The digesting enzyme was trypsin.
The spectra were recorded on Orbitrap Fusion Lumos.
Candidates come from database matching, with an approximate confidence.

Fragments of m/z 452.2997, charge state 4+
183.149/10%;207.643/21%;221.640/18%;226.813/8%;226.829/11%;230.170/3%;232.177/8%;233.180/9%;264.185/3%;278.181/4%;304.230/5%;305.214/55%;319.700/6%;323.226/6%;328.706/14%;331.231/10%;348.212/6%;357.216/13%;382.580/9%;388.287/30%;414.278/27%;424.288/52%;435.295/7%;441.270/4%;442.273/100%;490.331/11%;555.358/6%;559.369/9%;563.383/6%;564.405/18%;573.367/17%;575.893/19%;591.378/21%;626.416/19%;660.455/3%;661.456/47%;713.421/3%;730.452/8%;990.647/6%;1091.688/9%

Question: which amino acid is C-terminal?
K (lysine).

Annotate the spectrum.
221.640: b1++
278.181: b2++
305.214: intact tag
319.700: b3-H2O++
328.706: b3++
331.231: y3++
348.212: b4-H2O++
357.216: b4++
382.580: b5+++
414.278: a1+
442.273: b1+
490.331: int GK(+304.21)
555.358: b2+
564.405: y2+
573.367: b5++
575.893: y5++
591.378: int TGK(+304.21)
626.416: y6++
661.456: y3+
713.421: b4+

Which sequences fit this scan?
(+304.21)-HITGK(+304.21)PIK(+304.21) (confidence 99%)

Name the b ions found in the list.
b1, b2, b3, b4 and b5.

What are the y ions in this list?
y2, y3, y5 and y6.

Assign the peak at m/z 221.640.
m/z 221.640: b1++, the first residue (H), charge 2+.

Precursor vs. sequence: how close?
By calculation the m/z is 452.3000, which means an error of -0.7 ppm.